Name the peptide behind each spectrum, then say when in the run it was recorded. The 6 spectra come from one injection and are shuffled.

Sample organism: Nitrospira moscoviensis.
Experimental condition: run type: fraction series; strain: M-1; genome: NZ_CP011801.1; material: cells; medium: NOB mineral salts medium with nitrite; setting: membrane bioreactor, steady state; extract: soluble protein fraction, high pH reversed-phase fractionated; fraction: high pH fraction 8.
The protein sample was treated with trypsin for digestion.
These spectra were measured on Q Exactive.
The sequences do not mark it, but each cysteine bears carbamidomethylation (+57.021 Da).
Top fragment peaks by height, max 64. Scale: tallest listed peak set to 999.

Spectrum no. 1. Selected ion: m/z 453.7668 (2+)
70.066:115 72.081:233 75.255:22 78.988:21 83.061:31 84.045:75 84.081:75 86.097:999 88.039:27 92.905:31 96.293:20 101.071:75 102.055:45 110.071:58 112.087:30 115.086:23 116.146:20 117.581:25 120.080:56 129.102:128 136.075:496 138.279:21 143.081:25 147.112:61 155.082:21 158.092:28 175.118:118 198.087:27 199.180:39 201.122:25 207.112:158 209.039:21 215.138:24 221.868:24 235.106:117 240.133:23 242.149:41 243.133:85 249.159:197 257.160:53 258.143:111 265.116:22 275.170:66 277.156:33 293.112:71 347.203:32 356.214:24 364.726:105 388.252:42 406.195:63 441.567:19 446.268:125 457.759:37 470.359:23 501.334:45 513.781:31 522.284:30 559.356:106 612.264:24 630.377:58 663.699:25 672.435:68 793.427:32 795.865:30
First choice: LYELIQK
Posterior probability: 0.99
Close rivals: none
What each peak is:
m/z 84.045: imm E-H2O
m/z 84.081: imm K-NH3
m/z 86.097: imm L/I
m/z 101.071: imm Q
m/z 102.055: imm E
m/z 129.102: y(1)-H2O
m/z 136.075: imm Y
m/z 147.112: y(1)
m/z 215.138: int EL-CO
m/z 242.149: int IQ
m/z 243.133: int EL
m/z 249.159: a(2)
m/z 257.160: y(2)-H2O
m/z 258.143: y(2)-NH3
m/z 265.116: int YE-CO
m/z 275.170: y(2)
m/z 277.156: b(2)
m/z 293.112: int YE
m/z 356.214: int ELI
m/z 388.252: y(3)
m/z 406.195: b(3)
m/z 501.334: y(4)
m/z 630.377: y(5)
m/z 793.427: y(6)
Recorded at 40.2 min

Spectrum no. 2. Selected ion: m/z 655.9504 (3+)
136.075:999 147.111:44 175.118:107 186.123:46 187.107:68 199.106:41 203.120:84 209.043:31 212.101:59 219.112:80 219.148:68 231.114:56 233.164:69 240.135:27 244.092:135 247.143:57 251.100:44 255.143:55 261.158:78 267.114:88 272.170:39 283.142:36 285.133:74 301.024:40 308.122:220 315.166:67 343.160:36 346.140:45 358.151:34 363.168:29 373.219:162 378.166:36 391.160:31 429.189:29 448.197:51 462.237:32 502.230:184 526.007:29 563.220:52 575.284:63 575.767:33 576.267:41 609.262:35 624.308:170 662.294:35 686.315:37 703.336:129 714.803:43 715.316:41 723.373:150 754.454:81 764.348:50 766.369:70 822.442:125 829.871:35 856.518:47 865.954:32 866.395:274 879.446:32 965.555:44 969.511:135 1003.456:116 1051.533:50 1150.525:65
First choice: SGYMVDYFHYQSDTPR
Posterior probability: 0.99
Close rivals: none
What each peak is:
m/z 136.075: imm Y
m/z 175.118: y(1)
m/z 199.106: int TP
m/z 203.120: int MV-CO
m/z 231.114: int MV
m/z 255.143: y(2)-NH3
m/z 272.170: y(2)
m/z 285.133: int FH
m/z 308.122: b(3)
m/z 343.160: y(6)-H2O^2+
m/z 346.140: int MVD
m/z 373.219: y(3)
m/z 378.166: int VDY
m/z 429.189: int HYQ
m/z 448.197: int YFH
m/z 502.230: y(8)^2+
m/z 563.220: int DYFH
m/z 575.284: y(5)
m/z 575.767: y(9)^2+
m/z 576.267: y(9)^2+ iso1
m/z 686.315: y(6)-NH3
m/z 703.336: y(6)
m/z 714.803: y(11)^2+
m/z 764.348: y(12)^2+
m/z 829.871: y(13)^2+
m/z 866.395: y(7)
m/z 1003.456: y(8)
m/z 1150.525: y(9)
Further peaks fit a co-eluting peptide: AGDVFVVGTFSGR (2+, m/z 656.34): b(3) 244.092, y(6) 624.308, y(7) 723.373, y(8) 822.442, y(9) 969.511
Recorded at 64.5 min

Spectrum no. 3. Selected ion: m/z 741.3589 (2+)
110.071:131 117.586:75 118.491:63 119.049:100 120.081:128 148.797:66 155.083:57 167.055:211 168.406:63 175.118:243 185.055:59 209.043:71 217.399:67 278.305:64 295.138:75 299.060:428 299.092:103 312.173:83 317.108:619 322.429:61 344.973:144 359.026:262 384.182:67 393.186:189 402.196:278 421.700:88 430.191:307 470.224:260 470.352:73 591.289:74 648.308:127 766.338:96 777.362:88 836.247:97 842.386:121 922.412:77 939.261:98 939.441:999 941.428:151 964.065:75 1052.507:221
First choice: DSGGILPGHGGMLDR
Posterior probability: 0.99
Close rivals: none
What each peak is:
m/z 110.071: imm H
m/z 175.118: y(1)
m/z 185.055: b(2)-H2O
m/z 317.108: b(4)
m/z 384.182: y(7)-H2O^2+
m/z 393.186: y(7)^2+
m/z 402.196: a(5)
m/z 421.700: y(8)^2+
m/z 430.191: b(5)
m/z 470.224: y(9)^2+
m/z 591.289: y(5)
m/z 648.308: y(6)
m/z 842.386: y(8)
m/z 922.412: y(9)-NH3
m/z 939.441: y(9)
Recorded at 47.9 min

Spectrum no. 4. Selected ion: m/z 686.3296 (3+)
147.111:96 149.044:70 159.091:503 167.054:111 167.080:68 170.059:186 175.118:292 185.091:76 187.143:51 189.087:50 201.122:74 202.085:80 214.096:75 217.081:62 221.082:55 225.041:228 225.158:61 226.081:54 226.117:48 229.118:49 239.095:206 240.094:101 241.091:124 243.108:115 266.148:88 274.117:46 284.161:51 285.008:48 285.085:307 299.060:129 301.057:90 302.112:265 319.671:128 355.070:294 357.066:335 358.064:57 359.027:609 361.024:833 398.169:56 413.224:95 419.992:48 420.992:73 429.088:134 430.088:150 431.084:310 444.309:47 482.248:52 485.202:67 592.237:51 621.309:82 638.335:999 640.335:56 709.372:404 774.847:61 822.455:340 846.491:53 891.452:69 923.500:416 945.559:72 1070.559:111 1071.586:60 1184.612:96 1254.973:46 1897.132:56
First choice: WDLSENQNFTLAPQTHR
Posterior probability: 0.99
Close rivals: none
What each peak is:
m/z 159.091: imm W
m/z 175.118: y(1)
m/z 274.117: a(2)
m/z 302.112: b(2)
m/z 319.671: y(5)^2+
m/z 413.224: y(3)
m/z 621.309: y(5)-NH3
m/z 638.335: y(5)
m/z 709.372: y(6)
m/z 822.455: y(7)
m/z 923.500: y(8)
m/z 1184.612: y(10)
Recorded at 67.2 min

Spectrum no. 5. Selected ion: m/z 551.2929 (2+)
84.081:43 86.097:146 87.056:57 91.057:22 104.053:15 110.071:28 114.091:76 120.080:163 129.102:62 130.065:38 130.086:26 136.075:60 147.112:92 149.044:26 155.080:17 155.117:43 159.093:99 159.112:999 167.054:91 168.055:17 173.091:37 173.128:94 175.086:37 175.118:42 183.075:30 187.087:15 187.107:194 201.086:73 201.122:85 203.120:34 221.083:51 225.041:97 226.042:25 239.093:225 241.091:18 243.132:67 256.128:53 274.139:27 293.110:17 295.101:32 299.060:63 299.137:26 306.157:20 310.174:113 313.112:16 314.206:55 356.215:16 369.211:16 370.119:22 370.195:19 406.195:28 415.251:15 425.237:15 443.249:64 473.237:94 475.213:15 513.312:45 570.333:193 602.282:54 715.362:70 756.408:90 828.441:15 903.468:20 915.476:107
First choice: SVSLLEYYK
Posterior probability: 0.99
Close rivals: none
What each peak is:
m/z 84.081: imm K-NH3
m/z 86.097: imm L/I
m/z 129.102: y(1)-H2O
m/z 130.086: y(1)-NH3
m/z 136.075: imm Y
m/z 147.112: y(1)
m/z 159.112: a(2)
m/z 173.128: int SL-CO
m/z 187.107: b(2)
m/z 201.122: int SL
m/z 243.132: int LE
m/z 256.128: b(3)-H2O
m/z 274.139: b(3)
m/z 293.110: int EY
m/z 310.174: y(2)
m/z 314.206: int SLL
m/z 356.215: int LLE
m/z 369.211: b(4)-H2O
m/z 406.195: int LEY
m/z 443.249: int SLLE
m/z 473.237: y(3)
m/z 602.282: y(4)
m/z 715.362: y(5)
m/z 828.441: y(6)
m/z 915.476: y(7)
Recorded at 59.3 min

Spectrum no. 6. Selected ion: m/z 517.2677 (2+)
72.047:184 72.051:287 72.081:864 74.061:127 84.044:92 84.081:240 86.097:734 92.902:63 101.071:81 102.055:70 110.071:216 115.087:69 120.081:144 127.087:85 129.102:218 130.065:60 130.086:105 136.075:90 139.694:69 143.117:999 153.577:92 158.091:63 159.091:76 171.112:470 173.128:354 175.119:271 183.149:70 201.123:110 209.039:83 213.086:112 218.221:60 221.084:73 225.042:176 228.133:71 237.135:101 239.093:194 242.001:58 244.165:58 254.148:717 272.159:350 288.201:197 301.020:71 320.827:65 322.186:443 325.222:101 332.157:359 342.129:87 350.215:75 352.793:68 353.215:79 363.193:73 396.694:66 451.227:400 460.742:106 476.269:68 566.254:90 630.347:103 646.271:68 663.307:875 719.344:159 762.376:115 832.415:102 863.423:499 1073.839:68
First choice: AVTVPDEFR
Posterior probability: 0.99
Close rivals: none
What each peak is:
m/z 72.081: imm V
m/z 74.061: imm T
m/z 84.044: imm E-H2O
m/z 102.055: imm E
m/z 120.081: imm F
m/z 143.117: a(2)
m/z 158.091: y(1)-NH3
m/z 171.112: b(2)
m/z 173.128: int VT-CO
m/z 175.119: y(1)
m/z 201.123: int VT
m/z 213.086: int PD
m/z 244.165: a(3)
m/z 254.148: b(3)-H2O
m/z 272.159: b(3)
m/z 322.186: y(2)
m/z 332.157: y(5)^2+
m/z 342.129: int PDE
m/z 353.215: b(4)-H2O
m/z 451.227: y(3)
m/z 566.254: y(4)
m/z 663.307: y(5)
m/z 762.376: y(6)
m/z 863.423: y(7)
Recorded at 46.1 min